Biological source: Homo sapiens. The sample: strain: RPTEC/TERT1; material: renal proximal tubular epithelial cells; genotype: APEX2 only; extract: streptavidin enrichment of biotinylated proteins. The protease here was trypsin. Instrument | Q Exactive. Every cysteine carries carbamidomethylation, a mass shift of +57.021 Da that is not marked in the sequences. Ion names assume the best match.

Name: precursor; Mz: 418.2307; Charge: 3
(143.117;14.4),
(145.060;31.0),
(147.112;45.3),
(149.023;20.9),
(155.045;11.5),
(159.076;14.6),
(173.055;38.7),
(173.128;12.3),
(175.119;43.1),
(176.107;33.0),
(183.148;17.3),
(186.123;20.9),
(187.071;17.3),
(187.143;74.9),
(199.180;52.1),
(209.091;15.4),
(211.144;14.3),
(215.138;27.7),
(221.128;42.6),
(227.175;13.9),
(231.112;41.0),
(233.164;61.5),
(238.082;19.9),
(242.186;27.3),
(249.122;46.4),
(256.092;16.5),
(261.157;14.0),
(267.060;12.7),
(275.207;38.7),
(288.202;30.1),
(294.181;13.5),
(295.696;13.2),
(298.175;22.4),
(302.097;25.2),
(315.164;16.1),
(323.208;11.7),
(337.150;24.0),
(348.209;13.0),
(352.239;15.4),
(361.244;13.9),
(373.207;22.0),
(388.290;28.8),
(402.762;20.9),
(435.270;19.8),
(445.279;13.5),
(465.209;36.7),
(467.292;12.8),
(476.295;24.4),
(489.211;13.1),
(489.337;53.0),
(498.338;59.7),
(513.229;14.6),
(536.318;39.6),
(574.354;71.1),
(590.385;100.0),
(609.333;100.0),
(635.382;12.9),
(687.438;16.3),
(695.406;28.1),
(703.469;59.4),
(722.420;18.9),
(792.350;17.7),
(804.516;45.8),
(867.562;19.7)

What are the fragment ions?
147.112 is y(1); 275.207 is y(2); 388.290 is y(3); 489.337 is y(4); 590.385 is y(5); 295.696 is y(5)^2+; 703.469 is y(6); 352.239 is y(6)^2+; 804.516 is y(7); 402.762 is y(7)^2+; 476.295 is y(8)^2+; 173.055 is b(2); 302.097 is b(3); 467.292 is y(8)-H2O^2+; 155.045 is b(2)-H2O; 145.060 is a(2)

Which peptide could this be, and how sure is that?
DGEFTLTTLKK
Chance of being right: 99%

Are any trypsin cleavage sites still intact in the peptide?
1 altogether: after K10.

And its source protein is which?
PALM2-AKAP2 fusion protein (PALM2AKAP2, Q9Y2D5), residues 396 to 406.

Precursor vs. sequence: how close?
Calculation gives m/z 418.2310, hence an error of -0.6 ppm.